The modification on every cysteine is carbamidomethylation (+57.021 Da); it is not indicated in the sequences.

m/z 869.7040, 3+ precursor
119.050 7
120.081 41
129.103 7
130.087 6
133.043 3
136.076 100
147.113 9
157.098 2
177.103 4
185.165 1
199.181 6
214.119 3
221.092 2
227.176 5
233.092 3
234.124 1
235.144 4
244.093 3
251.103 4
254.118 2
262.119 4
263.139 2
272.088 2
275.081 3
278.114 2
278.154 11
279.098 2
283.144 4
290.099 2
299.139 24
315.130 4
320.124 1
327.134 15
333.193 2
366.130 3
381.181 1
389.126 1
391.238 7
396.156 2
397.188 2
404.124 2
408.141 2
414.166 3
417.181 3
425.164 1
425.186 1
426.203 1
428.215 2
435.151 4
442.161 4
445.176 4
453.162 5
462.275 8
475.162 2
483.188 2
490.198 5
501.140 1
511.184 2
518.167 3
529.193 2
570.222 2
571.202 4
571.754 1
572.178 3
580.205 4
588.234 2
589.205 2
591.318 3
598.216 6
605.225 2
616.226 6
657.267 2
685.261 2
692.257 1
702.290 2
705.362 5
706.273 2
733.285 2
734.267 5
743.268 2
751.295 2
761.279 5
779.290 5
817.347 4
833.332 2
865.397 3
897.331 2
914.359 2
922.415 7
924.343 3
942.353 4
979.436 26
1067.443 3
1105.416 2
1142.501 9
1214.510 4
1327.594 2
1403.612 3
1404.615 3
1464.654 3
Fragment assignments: y1 +K (147.113); y2 +M (278.154); y3 +L (391.238); y4 +A (462.275); y5 +E (591.318); y6 +N (705.362); y7 +C (865.397); y8 +G (922.415); y9 +G (979.436); y10 +Y (1142.501); y10(2+) (571.754); y13 +GGF (1403.612); b2 +YY (327.134); b3 +S (414.166); b5 +SD (616.226); b6 +Y (779.290); b7 +Y (942.353); b8 +Y (1105.416); y1-H2O (129.103); y1-NH3 (130.087); b3-H2O (396.156); b4-H2O (483.188); b5-H2O (598.216); b6-H2O (761.279); b7-H2O (924.343); a2 (299.139); a5 (588.234); a6 (751.295); a7 (914.359); internal VG (157.098); internal VGG (214.119); internal YG (221.092); internal YS-H2O (233.092); internal YV-CO (235.144); internal NE (244.093); internal YS (251.103); internal GGF (262.119); internal YV (263.139); internal SSD-H2O (272.088); internal CN (275.081); internal YGG (278.114); internal DY (279.098); internal SSD (290.099); internal NEA (315.130); internal SDY (366.130); internal GGCN (389.126); internal CNE (404.124); internal YYV (426.203); internal NEAL (428.215); internal DYY (442.161); internal YSSD (453.162); internal CNEA (475.162); internal YYY (490.198); internal SDYY (529.193); internal DYYY (605.225); Imm-F (120.081); Imm-C(cam) (133.043); Imm-Y (136.076); y13+i (1404.615)
Hits:
* YYSSDYYYVGGFYGGCNEALMK - 99%
Mods: only the fixed ones; Monoisotopic mass: 2606.0770 Da; Matched intensity: 78%; Cleavages seen: 17 of 21; Protein match: Dipeptidyl peptidase 1 (Ctsc, P97821); Neutral mass: 2606.090 Da; Stretches of unproven order: S4-D5, G10-F12

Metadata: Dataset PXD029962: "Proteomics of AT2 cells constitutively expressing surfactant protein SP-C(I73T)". The sample material stems from Mus musculus. Conditions of this sample: strain: C57BL/6J; material: isolated lung alveolar type 2 cells; genotype: Sftpc I73T knock-in with Emc3 deletion in AT2 cells (I73T/CreERT;Emc3 flox/flox). Proteins were cut into peptides with trypsin. Run on Q Exactive HF, fragmented with HCD.